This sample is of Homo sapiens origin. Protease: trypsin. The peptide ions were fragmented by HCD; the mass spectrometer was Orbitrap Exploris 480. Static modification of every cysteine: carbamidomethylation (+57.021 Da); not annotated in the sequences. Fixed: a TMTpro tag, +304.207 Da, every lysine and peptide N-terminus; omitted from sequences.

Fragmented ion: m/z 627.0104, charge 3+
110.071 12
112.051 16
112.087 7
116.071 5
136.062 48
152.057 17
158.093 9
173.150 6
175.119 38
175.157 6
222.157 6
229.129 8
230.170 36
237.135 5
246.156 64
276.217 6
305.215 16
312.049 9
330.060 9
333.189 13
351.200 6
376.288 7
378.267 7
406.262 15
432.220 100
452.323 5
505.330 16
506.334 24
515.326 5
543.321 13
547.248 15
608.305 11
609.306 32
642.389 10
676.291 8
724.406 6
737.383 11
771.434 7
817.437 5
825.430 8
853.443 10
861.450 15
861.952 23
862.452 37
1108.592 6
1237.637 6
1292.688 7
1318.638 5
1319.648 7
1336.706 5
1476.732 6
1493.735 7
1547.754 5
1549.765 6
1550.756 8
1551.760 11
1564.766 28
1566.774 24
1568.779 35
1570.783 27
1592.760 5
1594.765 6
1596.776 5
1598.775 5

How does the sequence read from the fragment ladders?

A precursor at m/z 627.0104 with charge 3+ means a neutral mass of 1878.009 Da.

y series from the C-terminal end, starting value H2O + H+ (19.018):
y1 175.119: +156.101 = R
y2 246.156: +71.037 = A
y ion 432.220: +186.064 = perhaps W, or A + D, or E + G (order unknown)
y ion 547.248: +115.028 = D
y ion 676.291: +129.043 = E
y ion 1108.592: +432.301 = K(+304.21)
y ion 1237.637: +129.045 = E
y ion 1336.706: +99.069 = V
Between the last y ion and the whole peptide (MH+): 542.31 = perhaps H + T, after taking off the terminal +304.21 (order unknown)

Reading the b ions from the N-terminus, with a proton (1.007) as the start:
b1 406.262: +405.255 = T with the terminal +304.21
b2 543.321: +137.059 = H
b3 642.389: +99.068 = V
b4 771.434: +129.045 = E

Combined: THVEKED{186.064}AR. These steps give only the mass of each gap.

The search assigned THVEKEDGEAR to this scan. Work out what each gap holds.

The gap of 186.064 is GE, calculated 186.064.
Total: 1878.009 Da calculated, 1878.009 Da from the precursor.

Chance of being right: 0.99
Peaks accounted for: y(1) (175.119) | y(2) (246.156) | y(4) (432.220) | y(5) (547.248) | y(6) (676.291) | y(7) (1108.592) | y(8) (1237.637) | y(9) (1336.706) | y(10)²⁺ (737.383) | b(1) (406.262) | b(2) (543.321) | b(3) (642.389) | b(4) (771.434) | b(7)²⁺ (724.406) | b(9)²⁺ (817.437) | y(1)-NH3 (158.093) | y(2)-NH3 (229.129) | a(1) (378.267) | a(2) (515.326) | imm H (110.071) | imm R-NH3 (112.087) | tag ion (305.215)